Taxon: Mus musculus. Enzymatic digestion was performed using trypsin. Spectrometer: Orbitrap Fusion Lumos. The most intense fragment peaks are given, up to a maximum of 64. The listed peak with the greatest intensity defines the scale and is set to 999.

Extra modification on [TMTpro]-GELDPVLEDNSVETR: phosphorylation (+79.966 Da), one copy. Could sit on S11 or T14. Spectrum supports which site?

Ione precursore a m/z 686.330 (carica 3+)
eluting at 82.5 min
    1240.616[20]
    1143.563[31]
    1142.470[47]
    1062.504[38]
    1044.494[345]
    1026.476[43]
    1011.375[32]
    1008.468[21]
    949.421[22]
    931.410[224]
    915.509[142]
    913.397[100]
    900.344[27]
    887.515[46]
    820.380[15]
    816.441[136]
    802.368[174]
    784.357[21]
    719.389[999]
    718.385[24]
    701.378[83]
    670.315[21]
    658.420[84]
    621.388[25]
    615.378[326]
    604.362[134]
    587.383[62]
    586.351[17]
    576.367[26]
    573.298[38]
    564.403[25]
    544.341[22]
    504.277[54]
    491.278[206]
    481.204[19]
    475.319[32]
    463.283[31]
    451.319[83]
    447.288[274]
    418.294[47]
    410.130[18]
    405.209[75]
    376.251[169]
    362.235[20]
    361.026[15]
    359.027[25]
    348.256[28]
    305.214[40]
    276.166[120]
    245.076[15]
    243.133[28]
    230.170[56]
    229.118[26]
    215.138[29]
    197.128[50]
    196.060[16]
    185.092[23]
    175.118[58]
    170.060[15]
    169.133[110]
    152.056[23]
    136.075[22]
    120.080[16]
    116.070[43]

y2 at 276.166, y3 at 405.209 and y4 at 504.277 can be explained by S11 but not by T14. Assigned site S11: [TMTpro]-GELDPVLEDNS[Phospho]VETR.

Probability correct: 0.99
Assignments: y1 (175.12), y2 (276.17), y3 (405.21), y4 (504.28), y7 (900.34), y9 (1142.47), b1 (362.24), b2 (491.28), b3 (604.36), b4 (719.39), b5 (816.44), b6 (915.51), y5-H3PO4 (573.30), y7-H3PO4 (802.37), y8-H3PO4 (931.41), y8-H2O (1011.38), y9-H3PO4 (1044.49), y10-H3PO4 (1143.56), y11-H3PO4 (1240.62), b3-H2O (586.35), b4-H2O (701.38), a2 (463.28), a3 (576.37), a6 (887.52), PV-CO internal (169.13), PV internal (197.13), EL-CO internal (215.14), LD internal (229.12), EL internal (243.13), ED internal (245.08), cleaved tag (305.21)